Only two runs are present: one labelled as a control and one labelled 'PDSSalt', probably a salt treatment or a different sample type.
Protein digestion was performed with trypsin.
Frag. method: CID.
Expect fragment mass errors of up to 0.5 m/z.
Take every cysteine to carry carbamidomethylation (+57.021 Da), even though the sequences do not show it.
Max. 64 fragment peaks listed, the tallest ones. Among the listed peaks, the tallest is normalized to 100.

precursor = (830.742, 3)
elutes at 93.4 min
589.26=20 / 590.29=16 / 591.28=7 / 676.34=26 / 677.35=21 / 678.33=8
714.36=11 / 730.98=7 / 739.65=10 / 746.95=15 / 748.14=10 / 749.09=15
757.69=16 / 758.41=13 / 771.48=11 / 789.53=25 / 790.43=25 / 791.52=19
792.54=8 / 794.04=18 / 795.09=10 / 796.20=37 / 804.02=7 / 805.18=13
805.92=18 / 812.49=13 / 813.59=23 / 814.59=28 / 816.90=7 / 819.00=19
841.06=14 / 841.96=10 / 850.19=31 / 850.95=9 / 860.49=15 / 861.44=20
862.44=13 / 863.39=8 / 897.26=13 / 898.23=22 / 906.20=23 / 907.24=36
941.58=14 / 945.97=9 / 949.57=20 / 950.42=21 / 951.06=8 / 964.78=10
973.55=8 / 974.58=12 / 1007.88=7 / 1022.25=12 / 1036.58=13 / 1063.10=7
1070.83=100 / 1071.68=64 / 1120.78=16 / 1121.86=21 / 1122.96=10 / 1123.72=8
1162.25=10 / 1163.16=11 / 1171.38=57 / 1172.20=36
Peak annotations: {"y9": 949.57, "y10 +S": 1036.58, "y18^2+": 973.55, "b14^2+": 771.48, "b19^2+ or y19-H2O^2+": 1022.25}
Proposed peptides:
* NLDSDVLNEVIEISSDEAVETAK (confidence 0.90)
Theoretical neutral mass: 2489.2021 Da | Matched intensity: 5% | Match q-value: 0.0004 | Precursor neutral mass: 2489.204 Da | Stretches of unproven order: N1-D5, V6-I13, S15-K23